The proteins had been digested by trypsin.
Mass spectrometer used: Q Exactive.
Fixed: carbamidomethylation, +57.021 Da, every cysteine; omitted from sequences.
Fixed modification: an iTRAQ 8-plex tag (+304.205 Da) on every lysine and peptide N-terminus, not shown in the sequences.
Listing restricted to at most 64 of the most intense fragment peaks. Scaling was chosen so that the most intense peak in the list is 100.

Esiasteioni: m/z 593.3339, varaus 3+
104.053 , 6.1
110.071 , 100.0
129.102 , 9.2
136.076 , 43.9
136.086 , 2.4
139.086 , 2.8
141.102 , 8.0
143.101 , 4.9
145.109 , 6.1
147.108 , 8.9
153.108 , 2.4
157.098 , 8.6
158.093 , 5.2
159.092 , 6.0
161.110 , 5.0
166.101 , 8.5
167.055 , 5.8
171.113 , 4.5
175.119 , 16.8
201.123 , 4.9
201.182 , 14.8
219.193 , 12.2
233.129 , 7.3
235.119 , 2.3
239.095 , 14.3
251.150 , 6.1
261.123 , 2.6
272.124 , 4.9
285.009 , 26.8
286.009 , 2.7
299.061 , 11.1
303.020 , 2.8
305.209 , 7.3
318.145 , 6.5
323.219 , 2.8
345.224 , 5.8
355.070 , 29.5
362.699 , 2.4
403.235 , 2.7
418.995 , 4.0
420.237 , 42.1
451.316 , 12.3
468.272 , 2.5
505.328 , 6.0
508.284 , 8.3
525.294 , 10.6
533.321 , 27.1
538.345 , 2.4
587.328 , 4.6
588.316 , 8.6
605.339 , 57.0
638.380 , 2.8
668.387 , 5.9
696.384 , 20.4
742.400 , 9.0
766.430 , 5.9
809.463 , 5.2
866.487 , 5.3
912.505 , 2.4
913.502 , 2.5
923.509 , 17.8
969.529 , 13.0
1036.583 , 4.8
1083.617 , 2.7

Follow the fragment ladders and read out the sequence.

Given a precursor m/z of 593.3339 and a charge of 3+, the neutral mass equals 1776.980 Da.

The y ladder begins at 19.018 (water plus a proton) and is read from the C-terminus:
y1 175.119: +156.101 = R
y3 345.224: +170.105 = a gap that could be A + V, or G + L/I
y4 508.284: +163.060 = Y
y5 605.339: +97.055 = P
y6 742.400: +137.061 = H
y8 912.505: +170.105 = a gap that could be A + V, or G + L/I
y9 969.529: +57.024 = G
Remainder from the last y ion to MH+: 808.46 = a gap, left open

b ladder, starting at 1.007 for a proton, read from the N-terminus:
b1 420.237: +419.230 = D with the terminal +304.21
b2 533.321: +113.084 = L/I
b3 696.384: +163.063 = Y
b4 809.463: +113.079 = L/I
b5 866.487: +57.024 = G
b6 923.509: +57.022 = G
b7 1036.583: +113.074 = L/I

Together the steps give DLYLGGLHPY[170.105 Da]R, with each open stretch written as its mass. L stands for leucine or isoleucine, which have the same mass.

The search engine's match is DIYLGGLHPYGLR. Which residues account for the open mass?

170.105 Da is GL, whose residues add up to 170.106.
Whole peptide: calculated 1776.983 Da, measured 1776.980.

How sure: high, 99%
Annotation: 110.071 = H immonium | 136.076 = Y immonium | 158.093 = y1-17 | 171.113 = int(LG) | 175.119 = y1 | 233.129 = int(PY-28) | 235.119 = int(HP) | 251.150 = int(LH) | 261.123 = int(PY) | 305.209 = cleaved tag | 318.145 = int(PYG) | 345.224 = y3 | 420.237 = b1 | 505.328 = a2 | 508.284 = y4 | 533.321 = b2 | 587.328 = b8^2+ | 588.316 = y5-17 | 605.339 = y5 | 668.387 = a3 | 696.384 = b3 | 742.400 = y6 | 809.463 = b4 | 866.487 = b5 | 912.505 = y8 | 913.502 = y8 iso1 | 923.509 = b6 | 969.529 = y9 | 1036.583 = b7